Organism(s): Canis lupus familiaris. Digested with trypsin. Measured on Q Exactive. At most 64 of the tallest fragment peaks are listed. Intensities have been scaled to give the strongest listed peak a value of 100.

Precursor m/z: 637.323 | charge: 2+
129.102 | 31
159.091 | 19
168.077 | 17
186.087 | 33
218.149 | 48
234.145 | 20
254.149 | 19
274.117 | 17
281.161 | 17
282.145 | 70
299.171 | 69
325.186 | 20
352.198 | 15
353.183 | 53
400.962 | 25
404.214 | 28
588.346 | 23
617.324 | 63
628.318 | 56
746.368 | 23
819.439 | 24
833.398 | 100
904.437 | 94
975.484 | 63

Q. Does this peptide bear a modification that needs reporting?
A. The answer is no.

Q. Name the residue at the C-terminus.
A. It is lysine (K).

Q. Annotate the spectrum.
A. 218.15 -> y2, 404.21 -> y4, 617.32 -> y7, 746.37 -> y8, 833.40 -> y9, 904.44 -> y10, 975.48 -> y11, 186.09 -> b2, 299.17 -> b3, 129.10 -> y1-H2O, 168.08 -> b2-H2O, 281.16 -> b3-H2O, 282.15 -> b3-NH3, 352.20 -> b4-H2O, 353.18 -> b4-NH3, 628.32 -> prec-H2O++

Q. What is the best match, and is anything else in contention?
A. QGLAASEGGVGEAK
Match probability: 99%